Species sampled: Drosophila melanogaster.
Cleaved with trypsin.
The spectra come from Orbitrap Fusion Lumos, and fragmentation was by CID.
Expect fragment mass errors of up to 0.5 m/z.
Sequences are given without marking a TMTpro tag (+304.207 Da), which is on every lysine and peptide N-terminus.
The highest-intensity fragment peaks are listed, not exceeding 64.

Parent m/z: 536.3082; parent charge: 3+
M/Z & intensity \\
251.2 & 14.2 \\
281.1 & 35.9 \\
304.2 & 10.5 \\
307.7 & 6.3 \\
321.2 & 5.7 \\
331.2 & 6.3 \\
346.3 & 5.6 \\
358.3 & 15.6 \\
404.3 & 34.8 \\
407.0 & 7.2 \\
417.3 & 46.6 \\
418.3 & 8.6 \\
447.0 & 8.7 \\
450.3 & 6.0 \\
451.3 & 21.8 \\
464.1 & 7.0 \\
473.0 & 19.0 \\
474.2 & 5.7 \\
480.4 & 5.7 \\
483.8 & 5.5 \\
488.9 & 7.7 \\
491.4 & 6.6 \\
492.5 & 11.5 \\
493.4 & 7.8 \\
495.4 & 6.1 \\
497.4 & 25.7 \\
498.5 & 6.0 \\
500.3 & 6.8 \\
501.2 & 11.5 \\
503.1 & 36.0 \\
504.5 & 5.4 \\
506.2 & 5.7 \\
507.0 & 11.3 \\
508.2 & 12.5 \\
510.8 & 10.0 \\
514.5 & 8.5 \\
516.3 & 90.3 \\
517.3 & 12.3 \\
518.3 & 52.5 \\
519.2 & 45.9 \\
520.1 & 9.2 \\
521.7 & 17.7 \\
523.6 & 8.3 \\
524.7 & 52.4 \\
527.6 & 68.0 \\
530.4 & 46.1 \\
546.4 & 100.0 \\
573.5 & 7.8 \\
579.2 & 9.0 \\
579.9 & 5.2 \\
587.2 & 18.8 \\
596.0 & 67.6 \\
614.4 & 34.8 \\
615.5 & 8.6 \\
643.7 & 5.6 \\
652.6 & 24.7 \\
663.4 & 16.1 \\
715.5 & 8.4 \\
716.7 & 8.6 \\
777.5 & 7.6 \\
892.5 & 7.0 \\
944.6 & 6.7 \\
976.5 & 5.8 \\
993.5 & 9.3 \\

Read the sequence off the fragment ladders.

The precursor, m/z 536.3082 with charge state 3+, has neutral mass 1605.903 Da.

y fragments, read from the C-terminus, starting with one water and one proton (19.018):
y2 304.2: +285.2 = a gap, perhaps E + R, or V + W
y3 417.3: +113.1 = L/I
y4 516.3: +99.0 = V
y5 663.4: +147.1 = F
y6 777.5: +114.1 = N
y7 892.5: +115.0 = D
y8 993.5: +101.0 = T
MH+ minus the last y ion: 613.4 = a gap of unknown composition

The b series is read from the N-terminus and starts from a proton (1.007):
b1 404.3: +403.3 = V with the terminal +304.21
b2 501.2: +96.9 = P
b3 614.4: +113.2 = L/I
b4 715.5: +101.1 = T
b6 944.6: +229.1 = a gap, perhaps D + N, or Q + T

Reading, N- to C-terminus: VPLTDNFVL<gap 285.2> (unresolved stretches are given as masses). L stands for leucine or isoleucine, which have the same mass.

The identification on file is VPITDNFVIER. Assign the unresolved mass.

Gap 285.2 -> ER (285.144)
Calculated mass 1605.905 Da; observed 1605.903 Da.

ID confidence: firm
Peak identities: 304.2 (y2) | 404.3 (b1) | 417.3 (y3) | 418.3 (y3 M+1) | 447.0 (y7++) | 473.0 (b6++) | 497.4 (y8++) | 501.2 (b2) | 516.3 (y4) | 517.3 (y4 M+1) | 530.4 (prec-H2O+++) | 546.4 (b7++) | 596.0 (b8++) | 614.4 (b3) | 615.5 (b3 M+1) | 652.6 (b9++) | 663.4 (y5) | 715.5 (b4) | 777.5 (y6) | 892.5 (y7) | 944.6 (b6) | 976.5 (y8-NH3) | 993.5 (y8)